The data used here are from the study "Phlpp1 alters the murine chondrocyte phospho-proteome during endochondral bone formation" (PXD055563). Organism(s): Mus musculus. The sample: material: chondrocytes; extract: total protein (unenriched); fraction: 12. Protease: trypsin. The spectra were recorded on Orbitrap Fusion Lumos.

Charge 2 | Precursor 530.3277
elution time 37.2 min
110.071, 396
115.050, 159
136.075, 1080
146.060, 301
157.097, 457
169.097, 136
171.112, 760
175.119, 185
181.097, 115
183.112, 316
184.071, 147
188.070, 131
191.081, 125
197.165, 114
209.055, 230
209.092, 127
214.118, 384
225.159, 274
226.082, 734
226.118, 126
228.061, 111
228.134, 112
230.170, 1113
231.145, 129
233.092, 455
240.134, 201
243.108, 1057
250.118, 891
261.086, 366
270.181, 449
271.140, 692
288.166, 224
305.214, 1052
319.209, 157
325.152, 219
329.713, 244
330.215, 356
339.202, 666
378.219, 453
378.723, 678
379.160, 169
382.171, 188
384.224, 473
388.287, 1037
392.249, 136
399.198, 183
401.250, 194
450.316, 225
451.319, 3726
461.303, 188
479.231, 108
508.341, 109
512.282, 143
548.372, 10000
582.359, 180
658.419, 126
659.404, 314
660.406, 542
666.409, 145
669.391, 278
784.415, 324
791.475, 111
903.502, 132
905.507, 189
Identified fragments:
451.32  y1 +K[+304.2071]
548.37  y2 +P
171.11  b2 +IG
270.18  b3 +V
384.22  b4 +N
512.28  b5 +Q
658.42  y3-18
659.40  y3-17
157.10  internal-GV
214.12  internal-VN
226.12  internal-QP
243.11  internal-NQ
271.14  internal-GVN
399.20  internal-GVNQ
305.21  intact tag
Suggested sequence: IGVNQPK[+304.2071] [95%]
Modified residues: a TMTpro tag on K7
Elemental formula: C41[13C]7H83N11[15N]2O13
Monoisotopic mass: 1058.6409 Da
Mass error: -0.0 ppm
Explained intensity: 57%
Cleavages seen: 5 of 6
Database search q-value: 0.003
Organism: Mus musculus
Order not shown by the fragments: I1-G2